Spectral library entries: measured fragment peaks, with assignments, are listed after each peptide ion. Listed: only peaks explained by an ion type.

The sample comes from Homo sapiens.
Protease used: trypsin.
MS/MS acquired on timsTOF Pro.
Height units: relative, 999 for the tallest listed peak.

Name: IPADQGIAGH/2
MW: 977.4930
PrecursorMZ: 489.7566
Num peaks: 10
301.1144 86 internal DQG
397.2213 69 y4
412.1812 106 internal PADQ
433.2130 772 y9^2+
454.2416 353 y5
469.2054 171 internal PADQG
565.2781 512 y6-NH3
697.3282 578 y7
768.3633 999 y8
865.4160 778 y9
Probability: 0.99